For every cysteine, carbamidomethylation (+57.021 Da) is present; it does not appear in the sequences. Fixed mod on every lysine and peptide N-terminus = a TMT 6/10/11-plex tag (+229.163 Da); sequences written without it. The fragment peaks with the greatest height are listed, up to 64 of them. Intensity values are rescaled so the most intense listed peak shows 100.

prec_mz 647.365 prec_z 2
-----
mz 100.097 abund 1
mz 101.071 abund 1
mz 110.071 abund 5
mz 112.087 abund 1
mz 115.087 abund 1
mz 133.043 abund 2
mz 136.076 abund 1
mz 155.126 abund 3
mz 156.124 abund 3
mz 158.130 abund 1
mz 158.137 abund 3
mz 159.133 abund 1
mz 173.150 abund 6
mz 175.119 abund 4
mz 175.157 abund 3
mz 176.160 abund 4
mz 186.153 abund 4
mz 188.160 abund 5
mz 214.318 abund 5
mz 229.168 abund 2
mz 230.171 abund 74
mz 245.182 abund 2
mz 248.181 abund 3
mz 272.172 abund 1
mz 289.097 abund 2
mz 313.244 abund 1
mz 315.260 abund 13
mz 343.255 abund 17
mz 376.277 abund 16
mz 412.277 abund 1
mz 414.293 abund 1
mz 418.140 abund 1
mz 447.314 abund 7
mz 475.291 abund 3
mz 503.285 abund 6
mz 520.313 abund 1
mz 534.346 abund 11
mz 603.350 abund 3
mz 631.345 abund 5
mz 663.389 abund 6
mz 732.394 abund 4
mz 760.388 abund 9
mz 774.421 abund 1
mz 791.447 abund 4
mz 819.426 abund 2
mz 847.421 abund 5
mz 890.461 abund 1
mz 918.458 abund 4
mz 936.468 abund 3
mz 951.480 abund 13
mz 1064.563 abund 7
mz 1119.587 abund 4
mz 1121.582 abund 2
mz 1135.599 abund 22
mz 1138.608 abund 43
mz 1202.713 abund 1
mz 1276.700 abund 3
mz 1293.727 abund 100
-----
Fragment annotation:
m/z 376.277: y1 +K
m/z 447.314: y2 +A
m/z 534.346: y3 +S
m/z 663.389: y4 +E
m/z 791.447: y5 +Q
m/z 951.480: y6 +C
m/z 343.255: b1 +L
m/z 503.285: b2 +C
m/z 631.345: b3 +Q
m/z 760.388: b4 +E
m/z 847.421: b5 +S
m/z 918.458: b6 +A
m/z 774.421: y5-NH3
m/z 315.260: a1
m/z 475.291: a2
m/z 603.350: a3
m/z 732.394: a4
m/z 819.426: a5
m/z 890.461: a6
m/z 1293.727: p
m/z 418.140: internal-CQE
m/z 101.071: Q immonium
m/z 133.043: C(cam) immonium
m/z 230.171: tag ion
Assignment: LCQESAK (near certain, 99%)
Modified residues: only the fixed ones
Formula: C49[13C]8H98N12[15N]2O17S
Calculated mass: 1292.7164 Da
Matched intensity: 67%
From protein: Histone-lysine N-methyltransferase NSD2 (NSD2, O96028)
Position in protein: 293-299
Taxon: Homo sapiens
Measured neutral mass: 1292.715 Da
Order taken from the database: none

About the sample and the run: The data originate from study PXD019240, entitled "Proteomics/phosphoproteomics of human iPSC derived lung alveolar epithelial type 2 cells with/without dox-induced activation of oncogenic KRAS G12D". Taxonomy: Homo sapiens. The sample: strain: iPSC line with NKX2-1 GFP and SFTPC tdTomato reporters; material: iPSC-derived alveolar epithelial type 2 cells; genotype: doxycycline-inducible KRAS G12D in AAVS1; extract: whole proteome; tmt mix: doxycycline vs vehicle. Digestion was done with trypsin. Measured on Q Exactive HF-X. Peaks come from MaxQuant's processed lists, in which most multiply charged fragments are given as 1+.